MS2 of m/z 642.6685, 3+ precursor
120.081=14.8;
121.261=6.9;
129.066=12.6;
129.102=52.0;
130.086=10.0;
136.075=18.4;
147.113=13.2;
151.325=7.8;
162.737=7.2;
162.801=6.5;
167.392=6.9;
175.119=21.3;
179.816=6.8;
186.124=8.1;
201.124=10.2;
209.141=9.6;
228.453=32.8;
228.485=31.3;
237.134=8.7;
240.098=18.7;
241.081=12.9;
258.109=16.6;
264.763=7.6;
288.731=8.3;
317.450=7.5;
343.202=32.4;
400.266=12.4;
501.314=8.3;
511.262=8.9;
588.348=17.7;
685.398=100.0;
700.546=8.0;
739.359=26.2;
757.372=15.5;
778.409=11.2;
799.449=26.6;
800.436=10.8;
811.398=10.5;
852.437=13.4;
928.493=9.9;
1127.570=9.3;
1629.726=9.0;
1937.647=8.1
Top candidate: EQLKEELQENPSTPKR
Confidence: 99%
Modified residues: none | Formula: C81H136N24O30 | Calculated monoisotopic mass: 1924.9854 Da | Intensity explained: 51% | Bonds covered: 10 of 15 | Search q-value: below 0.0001 | Protein match: Serine/threonine-protein kinase TAO2 (TAOK2, Q9UL54) | Taxon: Homo sapiens | Measured neutral mass: 1924.984 Da | Residues whose order the peaks leave open: E1-Q2, K4-E6, L7-Q8, P14-K15
Matched peaks: 175.119 [y1] | 240.098 [b2-H2O] | 241.081 [b2-NH3] | 258.109 [b2] | 343.202 [y6 2+] | 400.266 [y3] | 501.314 [y4] | 588.348 [y5] | 685.398 [y6] | 739.359 [b6-H2O] | 757.372 [b6] | 778.409 [y13 2+] | 799.449 [y7] | 852.437 [b7-H2O] | 928.493 [y8] | 1127.570 [b9]

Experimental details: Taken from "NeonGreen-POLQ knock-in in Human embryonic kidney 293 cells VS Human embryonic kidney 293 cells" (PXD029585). The biological source of the sample is Homo sapiens. Sample conditions: strain: HEK-293T; material: nuclear extract; extract: mNeonGreen-Trap immunoprecipitation. enzyme=trypsin. For these measurements the instrument was Orbitrap Exploris 480 and fragmentation was done by HCD.